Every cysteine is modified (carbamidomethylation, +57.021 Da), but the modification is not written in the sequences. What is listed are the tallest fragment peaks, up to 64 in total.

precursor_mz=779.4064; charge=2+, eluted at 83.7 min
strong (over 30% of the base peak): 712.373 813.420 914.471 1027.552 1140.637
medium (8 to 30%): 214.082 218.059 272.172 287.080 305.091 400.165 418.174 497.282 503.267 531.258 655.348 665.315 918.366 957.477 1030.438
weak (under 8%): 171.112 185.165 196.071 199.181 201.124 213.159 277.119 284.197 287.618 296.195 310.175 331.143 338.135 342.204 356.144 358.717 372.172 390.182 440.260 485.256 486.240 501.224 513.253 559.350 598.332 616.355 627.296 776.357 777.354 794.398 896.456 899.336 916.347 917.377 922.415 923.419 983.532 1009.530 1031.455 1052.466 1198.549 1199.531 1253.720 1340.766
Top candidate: GCSLILTTGGTGPAPR - 99%
Modified residues: only the fixed ones
Formula: C65H112N20O22S
Monoisotopic mass: 1556.7981 Da
Mass error: +0.1 ppm
Share of listed intensity explained: 67%
Bonds covered: 12 of 15
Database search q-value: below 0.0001
From protein: Molybdopterin adenylyltransferase (mog, O66472)
Protein positions: 68-83
Organism: Aquifex aeolicus
Observed mass: 1556.798 Da
Fragment matches: 201.124 = internal-SL, 218.059 = b(2), 272.172 = y(2), 287.080 = b(3)-H2O, 305.091 = b(3), 390.182 = a(4), 400.165 = b(4)-H2O, 418.174 = b(4), 440.260 = y(4), 497.282 = y(5), 503.267 = a(5), 513.253 = b(5)-H2O, 531.258 = b(5), 598.332 = y(6), 655.348 = y(7), 712.373 = y(8), 813.420 = y(9), 896.456 = y(10)-H2O, 914.471 = y(10), 1027.552 = y(11), 1140.637 = y(12), 1253.720 = y(13)

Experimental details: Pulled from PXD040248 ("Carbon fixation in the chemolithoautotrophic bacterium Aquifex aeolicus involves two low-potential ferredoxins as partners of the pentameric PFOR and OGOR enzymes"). Taxon: Aquifex aeolicus. Sample conditions: strain: VF5; material: cells; medium: SME mineral medium with H2/CO2 and thiosulfate; time: late exponential phase; extract: soluble fraction. The peptides result from digestion with trypsin. Acquisition details: instrument Q Exactive, fragmentation HCD.